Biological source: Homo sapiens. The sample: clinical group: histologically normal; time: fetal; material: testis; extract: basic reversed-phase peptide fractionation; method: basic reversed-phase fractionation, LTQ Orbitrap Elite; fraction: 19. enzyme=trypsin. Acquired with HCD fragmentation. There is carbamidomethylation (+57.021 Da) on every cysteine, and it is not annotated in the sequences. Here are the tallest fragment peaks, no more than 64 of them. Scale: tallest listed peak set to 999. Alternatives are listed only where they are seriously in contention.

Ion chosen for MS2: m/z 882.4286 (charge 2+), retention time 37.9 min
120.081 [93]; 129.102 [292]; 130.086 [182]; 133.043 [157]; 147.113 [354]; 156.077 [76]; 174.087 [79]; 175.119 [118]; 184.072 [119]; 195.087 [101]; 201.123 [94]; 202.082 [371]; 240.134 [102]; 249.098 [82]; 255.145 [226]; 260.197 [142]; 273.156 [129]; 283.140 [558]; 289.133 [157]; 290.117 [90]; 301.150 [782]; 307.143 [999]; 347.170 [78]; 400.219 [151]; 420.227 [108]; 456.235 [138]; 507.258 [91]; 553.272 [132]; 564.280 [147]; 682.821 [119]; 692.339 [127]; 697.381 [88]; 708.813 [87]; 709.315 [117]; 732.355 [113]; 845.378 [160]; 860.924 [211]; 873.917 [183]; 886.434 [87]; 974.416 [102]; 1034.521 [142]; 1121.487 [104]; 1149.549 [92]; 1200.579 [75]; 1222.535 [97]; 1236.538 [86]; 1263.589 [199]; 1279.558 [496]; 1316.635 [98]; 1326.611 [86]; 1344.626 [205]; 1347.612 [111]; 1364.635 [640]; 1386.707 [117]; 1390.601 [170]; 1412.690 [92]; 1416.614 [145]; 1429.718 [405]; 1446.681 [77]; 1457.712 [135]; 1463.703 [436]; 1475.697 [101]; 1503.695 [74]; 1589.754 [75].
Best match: [+43.0058]-GTVVTNDRWGAGSICK (0.99)
Modifications: carbamylation on the N-terminus; Chemical formula: C73H118N24O25S; Calculated mass: 1762.8421 Da; Precursor mass error: +0.3 ppm; Matched intensity: 69%; Cleavages seen: 13 of 15; Source protein: Plasma alpha-L-fucosidase (FUCA2, Q9BTY2); Protein's organism: Homo sapiens; Stretches of unproven order: G1-T2, G10-A11
Ion assignments: 129.102 is y1-H2O; 130.086 is y1-NH3; 133.043 is imm. C(cam); 147.113 is y1; 174.087 is a2; 184.072 is b2-H2O; 201.123 is internal-TV; 202.082 is b2; 273.156 is a3; 283.140 is b3-H2O; 289.133 is y2-H2O; 290.117 is y2-NH3; 301.150 is b3; 307.143 is y2; 400.219 is b4; 420.227 is y3; 507.258 is y4; 564.280 is y5; 682.821 is y12^2+; 692.339 is y7; 732.355 is y13^2+; 873.917 is prec-NH3^2+; 886.434 is b8; 1034.521 is y9; 1149.549 is y10; 1200.579 is b11; 1263.589 is y11; 1316.635 is a13; 1326.611 is b13-H2O; 1344.626 is b13; 1347.612 is y12-NH3; 1364.635 is y12; 1429.718 is a14; 1446.681 is y13-NH3; 1457.712 is b14; 1463.703 is y13